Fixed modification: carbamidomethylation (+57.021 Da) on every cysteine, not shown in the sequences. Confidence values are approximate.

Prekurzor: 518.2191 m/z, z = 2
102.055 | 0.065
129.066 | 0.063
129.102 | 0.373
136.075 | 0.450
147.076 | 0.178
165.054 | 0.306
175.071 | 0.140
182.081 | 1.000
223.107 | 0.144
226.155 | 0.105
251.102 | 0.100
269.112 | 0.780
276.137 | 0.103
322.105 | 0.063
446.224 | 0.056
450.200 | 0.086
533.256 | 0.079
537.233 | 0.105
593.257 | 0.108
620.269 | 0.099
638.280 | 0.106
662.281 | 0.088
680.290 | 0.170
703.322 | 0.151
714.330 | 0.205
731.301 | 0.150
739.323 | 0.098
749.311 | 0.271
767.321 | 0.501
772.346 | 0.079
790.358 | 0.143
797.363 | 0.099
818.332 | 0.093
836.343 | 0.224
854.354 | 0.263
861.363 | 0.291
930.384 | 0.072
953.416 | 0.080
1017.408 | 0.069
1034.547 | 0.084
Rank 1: SSM(+15.99)KSTESY
P(correct): 0.99
Mods: oxidation on M3 | Formula: C41H66N10O19S | Calculated monoisotopic mass: 1034.4226 Da | Precursor error: +1.0 ppm | Bonds covered: 7 of 8 | Observed mass: 1034.424 Da | Residues whose order the peaks leave open: none
Labelled peaks:
102.055 | 0.065 imm(E)
129.066 | 0.063 ?
129.102 | 0.373 ?
136.075 | 0.450 imm(Y)
147.076 | 0.178 a2+
165.054 | 0.306 ?
175.071 | 0.140 b2+
182.081 | 1.000 y1+
223.107 | 0.144 ?
226.155 | 0.105 ?
251.102 | 0.100 y2-H2O+
269.112 | 0.780 y2+
276.137 | 0.103 int(M(+15.99)K)
322.105 | 0.063 b3+
446.224 | 0.056 int(KSTE)
450.200 | 0.086 b4+
533.256 | 0.079 ?
537.233 | 0.105 b5+
593.257 | 0.108 ?
620.269 | 0.099 b6-H2O+
638.280 | 0.106 b6+
662.281 | 0.088 ?
680.290 | 0.170 ?
703.322 | 0.151 b7-CH4SO+
714.330 | 0.205 y6+
731.301 | 0.150 ?
739.323 | 0.098 a7+
749.311 | 0.271 b7-H2O+
767.321 | 0.501 b7+
772.346 | 0.079 ?
790.358 | 0.143 b8-CH4SO+
797.363 | 0.099 y7-CH4SO+
818.332 | 0.093 ?
836.343 | 0.224 b8-H2O+
854.354 | 0.263 b8+
861.363 | 0.291 y7+
930.384 | 0.072 y8-H2O+
953.416 | 0.080 ?
1017.408 | 0.069 ?
1034.547 | 0.084 ?

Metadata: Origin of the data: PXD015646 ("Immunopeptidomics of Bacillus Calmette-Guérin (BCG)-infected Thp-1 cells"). The sample: organism: Homo sapiens infected with Mycobacterium bovis BCG; strain: THP-1; material: macrophage-like cells (PMA-differentiated); treatment: infection with BCG-GFP; extract: HLA class I-bound peptides (W6/32 immunoprecipitation); fraction: pooled even HPLC fractions. No protease was added before measurement. Acquisition was done on Orbitrap Fusion Lumos.